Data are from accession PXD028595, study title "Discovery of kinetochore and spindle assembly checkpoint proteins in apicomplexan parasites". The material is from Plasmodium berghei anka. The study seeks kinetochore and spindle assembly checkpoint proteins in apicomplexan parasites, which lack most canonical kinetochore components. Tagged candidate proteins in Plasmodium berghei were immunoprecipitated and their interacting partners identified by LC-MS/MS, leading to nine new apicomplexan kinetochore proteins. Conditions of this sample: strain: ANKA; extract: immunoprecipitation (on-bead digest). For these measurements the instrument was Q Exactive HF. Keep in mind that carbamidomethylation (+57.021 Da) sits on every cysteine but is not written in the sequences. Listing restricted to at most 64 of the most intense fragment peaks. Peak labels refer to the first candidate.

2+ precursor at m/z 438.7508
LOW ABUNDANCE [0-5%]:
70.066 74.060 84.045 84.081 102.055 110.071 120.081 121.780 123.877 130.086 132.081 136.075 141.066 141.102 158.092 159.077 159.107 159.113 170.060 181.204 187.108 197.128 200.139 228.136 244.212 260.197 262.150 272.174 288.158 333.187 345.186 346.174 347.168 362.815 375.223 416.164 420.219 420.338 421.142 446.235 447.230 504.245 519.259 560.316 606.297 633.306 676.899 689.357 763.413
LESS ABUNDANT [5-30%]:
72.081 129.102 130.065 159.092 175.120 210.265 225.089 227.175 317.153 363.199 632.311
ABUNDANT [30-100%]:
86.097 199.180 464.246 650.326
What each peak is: 175.12: y(1)+ +R; 650.33: y(5)+; 763.41: y(6)+ +I; 227.18: b(2)+ +II; 158.09: y(1)-NH3+; 633.31: y(5)-NH3+; 317.15: y(5)-NH3++; 199.18: a(2)+; 72.08: imm. V; 86.10: imm. L/I; 120.08: imm. F
Top candidate: IIFVNN[Deamidated]R [medium] / IIFVN[Deamidated]NR [very low]
Measured neutral mass: 875.487 Da